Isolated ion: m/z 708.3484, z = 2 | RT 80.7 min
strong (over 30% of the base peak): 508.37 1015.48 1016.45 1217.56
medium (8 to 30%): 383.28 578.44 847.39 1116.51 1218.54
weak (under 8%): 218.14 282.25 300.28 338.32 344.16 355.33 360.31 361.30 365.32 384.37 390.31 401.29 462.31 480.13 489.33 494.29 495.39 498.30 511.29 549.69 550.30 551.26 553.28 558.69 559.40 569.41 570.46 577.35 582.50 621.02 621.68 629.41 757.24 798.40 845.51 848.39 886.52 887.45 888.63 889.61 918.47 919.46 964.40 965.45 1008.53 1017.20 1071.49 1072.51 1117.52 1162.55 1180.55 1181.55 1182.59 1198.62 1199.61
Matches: {"VVTTPAYMYGDAK": "very strong, 99%"}
Formula: C64H98N14O20S
Theoretical neutral mass: 1414.6803 Da
Precursor error: +1.4 ppm
Explained intensity: 78%
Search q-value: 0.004
Protein: Enhancing lycopene biosynthesis protein 2 (elb, Q6MQ93)
Neutral mass: 1414.682 Da
Annotation: y2 (218.14) | y4 (390.31) | y5 (553.28) | y7 (847.39) | y8 (918.47) | y9 (1015.48) | y9^2+ (508.37) | y10 (1116.51) | y10^2+ (558.69) | y11 (1217.56) | b3 (300.28) | b4 (401.29) | b6 (569.41) | b3-H2O (282.25) | b4-H2O (383.28) | b8-H2O (845.51) | b9-H2O (1008.53) | b11-H2O (1180.55) | b11-NH3 (1181.55) | b4-H2O 13C (384.37) | y7 13C (848.39) | y8 13C (919.46) | y9 13C (1016.45) | y10 13C (1117.52) | b11-NH3 13C (1182.59) | y11 13C (1218.54)

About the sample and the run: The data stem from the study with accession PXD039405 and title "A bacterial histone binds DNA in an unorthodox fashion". The peptides come from proteins digested with trypsin. The fragments were produced by CID. MS2 resolution: low (0.5 m/z tolerance).